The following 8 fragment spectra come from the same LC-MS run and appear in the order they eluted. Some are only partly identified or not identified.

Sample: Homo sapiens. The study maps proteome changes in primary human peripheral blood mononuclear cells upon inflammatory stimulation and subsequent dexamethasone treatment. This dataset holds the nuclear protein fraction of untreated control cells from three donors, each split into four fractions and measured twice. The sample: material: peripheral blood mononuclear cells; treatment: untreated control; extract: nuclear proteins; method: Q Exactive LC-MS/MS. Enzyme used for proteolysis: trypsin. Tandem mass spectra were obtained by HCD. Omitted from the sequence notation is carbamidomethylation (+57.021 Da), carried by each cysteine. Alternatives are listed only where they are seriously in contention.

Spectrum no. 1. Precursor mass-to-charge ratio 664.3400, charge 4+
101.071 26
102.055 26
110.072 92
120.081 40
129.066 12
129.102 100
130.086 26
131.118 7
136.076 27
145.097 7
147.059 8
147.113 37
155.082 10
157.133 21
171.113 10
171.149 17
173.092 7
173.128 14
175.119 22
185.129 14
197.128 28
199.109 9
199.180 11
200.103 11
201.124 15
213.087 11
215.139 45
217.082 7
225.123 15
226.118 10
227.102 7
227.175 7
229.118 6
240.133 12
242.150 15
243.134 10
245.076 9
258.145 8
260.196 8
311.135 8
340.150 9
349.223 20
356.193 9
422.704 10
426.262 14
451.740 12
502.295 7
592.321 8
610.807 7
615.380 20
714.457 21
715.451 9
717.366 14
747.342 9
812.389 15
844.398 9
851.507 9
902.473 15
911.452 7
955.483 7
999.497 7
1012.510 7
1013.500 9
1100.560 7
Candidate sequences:
1. ELDEKNCQDKLETSLHVLNQIK (prob. 0.90)
Explained peaks:
ion	m/z
Q immonium	101.071
a1	102.055
H immonium	110.072
y1-H2O	129.102
y1-NH3	130.086
y1	147.113
a2	215.139
b2-H2O	225.123
b2	243.134
y2	260.196
b3-H2O	340.150
int LNQ	356.193
y7^2+	426.262
y4	502.295
y5	615.380
y6	714.457
y7	851.507

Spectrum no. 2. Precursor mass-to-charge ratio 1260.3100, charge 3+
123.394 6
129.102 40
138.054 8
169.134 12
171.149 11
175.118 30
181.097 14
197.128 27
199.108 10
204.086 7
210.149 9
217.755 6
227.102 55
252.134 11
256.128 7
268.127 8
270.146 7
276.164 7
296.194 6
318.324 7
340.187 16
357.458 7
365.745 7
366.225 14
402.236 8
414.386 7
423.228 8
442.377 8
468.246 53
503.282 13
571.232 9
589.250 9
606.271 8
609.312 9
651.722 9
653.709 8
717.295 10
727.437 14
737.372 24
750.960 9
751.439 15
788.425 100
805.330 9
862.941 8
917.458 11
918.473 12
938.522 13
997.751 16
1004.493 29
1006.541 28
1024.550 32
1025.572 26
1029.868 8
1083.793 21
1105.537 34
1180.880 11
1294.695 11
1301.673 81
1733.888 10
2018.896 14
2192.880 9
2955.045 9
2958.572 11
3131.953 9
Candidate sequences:
1. SSVKTPEPVVPTAPELQPSTSTDQPVTSEPTSQVTR isolated at M+1 (prob. 0.90)
Explained peaks:
ion	m/z
y1	175.118
b3-H2O	256.128
y2	276.164
int PVV	296.194
int PEL	340.187
b4	402.236
int PELQ	468.246
b5	503.282
y7	788.425
y8	917.458
y9	1004.493
b10-H2O	1006.541
b10	1024.550
y10	1105.537
y12	1301.673

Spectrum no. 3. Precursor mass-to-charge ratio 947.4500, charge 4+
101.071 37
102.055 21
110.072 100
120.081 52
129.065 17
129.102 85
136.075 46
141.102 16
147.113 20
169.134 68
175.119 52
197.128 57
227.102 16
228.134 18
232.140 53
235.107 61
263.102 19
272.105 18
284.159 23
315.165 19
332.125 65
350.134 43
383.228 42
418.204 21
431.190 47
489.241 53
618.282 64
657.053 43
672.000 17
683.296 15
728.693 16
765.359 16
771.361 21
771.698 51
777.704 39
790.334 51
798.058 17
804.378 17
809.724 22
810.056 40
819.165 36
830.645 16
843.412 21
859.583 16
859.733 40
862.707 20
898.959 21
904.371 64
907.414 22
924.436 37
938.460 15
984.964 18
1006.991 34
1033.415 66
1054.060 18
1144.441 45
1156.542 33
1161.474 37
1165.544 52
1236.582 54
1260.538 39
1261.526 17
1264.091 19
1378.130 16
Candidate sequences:
1. DFSVQIKFPDREENAVHSTEPVVQENGDEAGEGR isolated at M+1 (prob. 0.90)
Explained peaks:
ion	m/z
Q immonium	101.071
E immonium	102.055
H immonium	110.072
F immonium	120.081
int AG	129.065
int PV-CO	169.134
y1	175.119
int PV	197.128
int EP	227.102
int VQ	228.134
y2	232.140
a2	235.107
b2	263.102
int SVQ	315.165
b3-H2O	332.125
b3	350.134
y4	418.204
b4-H2O	431.190
y5	489.241
y6	618.282
y8	790.334
b21^3+	809.724
b21^3+ iso1	810.056
y9	904.371
b16^2+	938.460
b17^2+	1006.991
y10	1033.415
y11-NH3	1144.441
b20-H2O^2+	1156.542
y11	1161.474
b20^2+	1165.544
y12	1260.538

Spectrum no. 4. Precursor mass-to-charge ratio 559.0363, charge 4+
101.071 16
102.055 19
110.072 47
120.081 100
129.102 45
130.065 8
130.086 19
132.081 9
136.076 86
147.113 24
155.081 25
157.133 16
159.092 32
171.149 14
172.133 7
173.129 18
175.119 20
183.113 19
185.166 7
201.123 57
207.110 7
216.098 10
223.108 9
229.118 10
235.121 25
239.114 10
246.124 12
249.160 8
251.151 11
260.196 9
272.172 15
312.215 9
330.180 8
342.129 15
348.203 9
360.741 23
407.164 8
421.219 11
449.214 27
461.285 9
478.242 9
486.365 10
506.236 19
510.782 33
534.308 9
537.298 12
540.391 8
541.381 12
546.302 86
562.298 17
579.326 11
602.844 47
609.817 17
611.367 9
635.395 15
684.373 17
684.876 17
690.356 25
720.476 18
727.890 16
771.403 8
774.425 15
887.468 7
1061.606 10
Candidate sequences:
1. FSLSQESSYIATQYSLRPR (prob. 0.90)
Explained peaks:
ion	m/z
Q immonium	101.071
E immonium	102.055
F immonium	120.081
Y immonium	136.076
y1	175.119
a2	207.110
y2	272.172
b3-H2O	330.180
y8^2+	510.782
y9-H2O^2+	537.298
y9^2+	546.302
y10^2+	602.844
y5-NH3	611.367
y11^2+	684.373
y11^2+ iso1	684.876
y12^2+	727.890
y13^2+	771.403
y6-NH3	774.425

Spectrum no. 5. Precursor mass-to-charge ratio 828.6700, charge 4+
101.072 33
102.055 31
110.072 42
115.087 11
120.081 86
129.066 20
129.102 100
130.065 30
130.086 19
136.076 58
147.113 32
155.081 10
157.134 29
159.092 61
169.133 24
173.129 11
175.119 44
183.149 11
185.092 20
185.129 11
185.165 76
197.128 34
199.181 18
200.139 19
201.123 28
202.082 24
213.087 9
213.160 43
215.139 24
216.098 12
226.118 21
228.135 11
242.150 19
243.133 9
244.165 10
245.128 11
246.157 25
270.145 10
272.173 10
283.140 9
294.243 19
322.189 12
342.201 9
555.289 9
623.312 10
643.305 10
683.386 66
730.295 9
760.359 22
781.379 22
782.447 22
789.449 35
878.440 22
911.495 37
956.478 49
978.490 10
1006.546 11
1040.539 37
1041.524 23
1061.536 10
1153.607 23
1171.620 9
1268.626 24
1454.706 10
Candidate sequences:
1. VLSN[+0.9840]TGWGQTQIKQDTVWDIEEVPRPEGK (prob. 0.35)
2. VLSNTGWGQTQIKQ[+0.9840]DTVWDIEEVPRPEGK (prob. 0.20)
3. VLSNTGWGQ[+0.9840]TQIKQDTVWDIEEVPRPEGK (prob. 0.15)
4. VLSNTGWGQTQ[+0.9840]IKQDTVWDIEEVPRPEGK (prob. 0.15)
The fragments leave the site open.
Explained peaks for the first candidate:
ion	m/z
Q immonium	101.072
E immonium	102.055
y1-H2O	129.102
y1-NH3	130.086
y1	147.113
W immonium	159.092
a2	185.165
b2	213.160
y6^2+	342.201
y6	683.386
y7	782.447
y8	911.495
y9	1040.539
y18-NH3^2+	1061.536
y10	1153.607
y11	1268.626
y12	1454.706

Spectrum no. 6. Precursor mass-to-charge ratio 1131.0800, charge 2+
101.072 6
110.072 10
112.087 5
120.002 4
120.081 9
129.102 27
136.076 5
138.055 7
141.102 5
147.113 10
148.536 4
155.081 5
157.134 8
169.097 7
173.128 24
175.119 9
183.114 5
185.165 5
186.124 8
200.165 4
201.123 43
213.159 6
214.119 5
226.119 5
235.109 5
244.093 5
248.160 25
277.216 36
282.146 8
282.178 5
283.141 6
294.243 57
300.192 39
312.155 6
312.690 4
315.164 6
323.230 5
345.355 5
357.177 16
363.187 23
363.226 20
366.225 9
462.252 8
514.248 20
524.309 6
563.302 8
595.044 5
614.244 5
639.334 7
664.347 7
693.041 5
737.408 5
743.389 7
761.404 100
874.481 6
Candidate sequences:
1. SLVLENVTDTAQDIPTTVDTK isolated at M+1 (prob. 0.85)
Explained peaks:
ion	m/z
Q immonium	101.072
y1-H2O	129.102
y1	147.113
a2	173.128
b2-H2O	183.114
int LV-CO	185.165
int NV-CO	186.124
b2	201.123
int LV	213.159
int NV	214.119
int EN	244.093
y2	248.160
b3-H2O	282.178
b3	300.192
int NVT	315.164
int LEN	357.177
y3	363.187
y4	462.252
int PTTVD	514.248
b5-H2O	524.309
y5	563.302
b6-NH3	639.334
y6	664.347
b7-H2O	737.408
y7-H2O	743.389
y7	761.404
y8	874.481

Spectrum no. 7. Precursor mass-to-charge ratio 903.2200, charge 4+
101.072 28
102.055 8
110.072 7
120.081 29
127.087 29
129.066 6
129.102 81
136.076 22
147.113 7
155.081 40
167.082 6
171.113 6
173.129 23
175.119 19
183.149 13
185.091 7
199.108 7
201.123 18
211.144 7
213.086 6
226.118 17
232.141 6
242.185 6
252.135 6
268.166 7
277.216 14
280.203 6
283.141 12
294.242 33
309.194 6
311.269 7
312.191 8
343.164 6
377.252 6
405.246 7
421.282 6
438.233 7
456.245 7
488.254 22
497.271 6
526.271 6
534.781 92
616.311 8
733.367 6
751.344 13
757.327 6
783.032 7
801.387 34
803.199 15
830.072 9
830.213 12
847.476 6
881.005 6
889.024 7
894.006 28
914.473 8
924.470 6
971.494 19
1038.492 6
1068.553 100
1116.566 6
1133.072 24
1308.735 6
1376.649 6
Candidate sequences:
1. TPLLGDGPRAPFNQEGQSTGPPPLIPGLGQQGAQGR isolated at M+1 (prob. 0.80)
2. TPLLGDGPRAPFN[+0.9840]QEGQSTGPPPLIPGLGQQGAQGR (prob. 0.05)
Explained peaks for the first candidate:
ion	m/z
Q immonium	101.072
E immonium	102.055
F immonium	120.081
a2	171.113
y1	175.119
b2	199.108
y2	232.141
int GPP	252.135
int IPG	268.166
b3	312.191
int PPPL	405.246
int PPLI	421.282
y5	488.254
y11-NH3^2+	526.271
y11^2+	534.781
y6	616.311
y8	801.387
y9	914.473
y10	971.494
y11	1068.553

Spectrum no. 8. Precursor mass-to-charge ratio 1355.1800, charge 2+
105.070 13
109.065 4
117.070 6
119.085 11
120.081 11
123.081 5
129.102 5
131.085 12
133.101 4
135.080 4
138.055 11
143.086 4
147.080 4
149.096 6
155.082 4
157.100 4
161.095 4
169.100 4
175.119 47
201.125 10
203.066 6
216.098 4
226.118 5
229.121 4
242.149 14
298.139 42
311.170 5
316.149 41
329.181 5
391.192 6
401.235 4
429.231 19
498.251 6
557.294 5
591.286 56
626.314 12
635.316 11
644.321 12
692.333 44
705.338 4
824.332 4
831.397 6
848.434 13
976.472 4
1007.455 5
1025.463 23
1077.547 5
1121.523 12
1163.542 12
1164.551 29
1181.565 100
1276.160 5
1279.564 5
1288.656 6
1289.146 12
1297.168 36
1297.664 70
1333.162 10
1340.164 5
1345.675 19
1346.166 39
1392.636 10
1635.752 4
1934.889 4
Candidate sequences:
1. DSLIQSLATQLELDGFERGPFSER isolated at M+1 (prob. 0.90)
Explained peaks:
ion	m/z
F immonium	120.081
int GP	155.082
y1	175.119
int SL	201.125
b2	203.066
int QS	216.098
int IQ	242.149
b3-H2O	298.139
int IQS-H2O	311.170
b3	316.149
int IQS	329.181
y3	391.192
a4	401.235
b4	429.231
b5	557.294
b6-H2O	626.314
y5	635.316
b6	644.321
y6	692.333
y12^2+	705.338
y7-NH3	831.397
y7	848.434
y17^2+	976.472
b20-NH3^2+	1077.547
y10-H2O	1163.542
y10-NH3	1164.551
y10	1181.565
y11-NH3	1279.564
y23-NH3^2+	1288.656
y23^2+	1297.168
y23^2+ iso1	1297.664
parent-H2O^2+	1345.675
parent-NH3^2+	1346.166
y12-NH3	1392.636
y17-NH3	1934.889